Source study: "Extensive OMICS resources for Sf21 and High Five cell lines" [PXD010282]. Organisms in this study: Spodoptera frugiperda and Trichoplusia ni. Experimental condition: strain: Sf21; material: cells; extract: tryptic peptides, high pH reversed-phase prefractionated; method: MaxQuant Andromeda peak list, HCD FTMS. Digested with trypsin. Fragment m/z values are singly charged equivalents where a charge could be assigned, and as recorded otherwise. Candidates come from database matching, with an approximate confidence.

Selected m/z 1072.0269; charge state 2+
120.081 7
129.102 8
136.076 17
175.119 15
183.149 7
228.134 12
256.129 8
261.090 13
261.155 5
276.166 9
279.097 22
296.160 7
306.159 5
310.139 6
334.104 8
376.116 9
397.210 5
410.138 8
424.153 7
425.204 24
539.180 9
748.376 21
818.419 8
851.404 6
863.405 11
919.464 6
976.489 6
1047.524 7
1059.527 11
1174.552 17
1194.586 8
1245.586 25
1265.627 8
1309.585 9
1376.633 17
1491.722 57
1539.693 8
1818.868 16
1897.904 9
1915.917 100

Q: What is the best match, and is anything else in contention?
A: LNPPTEPEAFQTWLNETR
Est. probability: 99%

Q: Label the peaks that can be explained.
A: y(1)+ at 175.119 | y(2)+ at 276.166 | y(6)+ at 818.419 | y(7)+ at 919.464 | y(8)+ at 1047.524 | y(9)+ at 1194.586 | y(10)+ at 1265.627 | y(12)+ at 1491.722 | y(15)+ at 1818.868 | y(16)+ at 1915.917 | b(2)+ at 228.134 | y(16)-H2O+ at 1897.904 | internal PPT at 296.160 | internal PPTE at 425.204 | immonium F at 120.081

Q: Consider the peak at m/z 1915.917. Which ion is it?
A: For m/z 1915.917, the assignment is y(16)+: the last 16 residues (PPTEPEAFQTWLNETR), charge 1+.